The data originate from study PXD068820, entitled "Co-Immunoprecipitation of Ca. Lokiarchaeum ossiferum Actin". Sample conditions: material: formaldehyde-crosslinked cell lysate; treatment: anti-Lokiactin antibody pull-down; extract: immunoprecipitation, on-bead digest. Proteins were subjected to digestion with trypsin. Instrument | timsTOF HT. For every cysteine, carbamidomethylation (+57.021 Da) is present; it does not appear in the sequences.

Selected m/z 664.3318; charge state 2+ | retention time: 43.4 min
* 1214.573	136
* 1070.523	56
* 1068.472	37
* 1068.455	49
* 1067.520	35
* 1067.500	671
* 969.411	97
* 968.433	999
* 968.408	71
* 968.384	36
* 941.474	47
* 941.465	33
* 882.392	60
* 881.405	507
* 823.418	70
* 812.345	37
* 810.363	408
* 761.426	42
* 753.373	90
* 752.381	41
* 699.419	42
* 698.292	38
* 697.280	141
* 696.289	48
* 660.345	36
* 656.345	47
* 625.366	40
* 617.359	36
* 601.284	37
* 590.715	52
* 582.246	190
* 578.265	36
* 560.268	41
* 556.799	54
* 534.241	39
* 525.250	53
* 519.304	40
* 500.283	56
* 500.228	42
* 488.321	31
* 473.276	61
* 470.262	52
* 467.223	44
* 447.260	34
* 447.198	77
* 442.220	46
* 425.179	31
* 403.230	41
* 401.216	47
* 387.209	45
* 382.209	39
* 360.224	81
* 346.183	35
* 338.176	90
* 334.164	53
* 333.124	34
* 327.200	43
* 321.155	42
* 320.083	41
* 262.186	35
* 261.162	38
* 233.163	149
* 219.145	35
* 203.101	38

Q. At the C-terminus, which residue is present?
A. Residue: arginine (R).

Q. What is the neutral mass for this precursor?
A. 1326.649 Da, i.e. (m/z − 1.00728) × 2.

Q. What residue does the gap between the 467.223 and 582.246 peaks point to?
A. The distance between the peaks is 115.023, which fits the residue mass of aspartate (D), 115.027.

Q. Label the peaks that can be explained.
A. 968.433 = y8 | 1067.500 = y9 | 881.405 = y7 | 810.363 = y6 | 582.246 = y4 | 233.163 = a2 | 697.280 = y5 | 1214.573 = y10 | 338.176 = y2 | 360.224 = b3 | 500.283 = b5-H2O | 525.250 = y9-H2O++ | 467.223 = y3 | 321.155 = y2-NH3 | 261.162 = b2 | 447.260 = b4

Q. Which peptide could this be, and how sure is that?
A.
* IFVSALDDEYR [99%]

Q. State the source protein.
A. HEAT repeat domain-containing protein (NEF87_004405, A0ABY6HX82), residues 125 to 135.

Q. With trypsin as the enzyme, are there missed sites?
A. The peptide contains none.

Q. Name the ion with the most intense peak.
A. The ion y8 gives the peak at m/z 968.433; it corresponds to the last 8 residues (SALDDEYR), charge 1+.

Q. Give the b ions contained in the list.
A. b2, b3 and b4.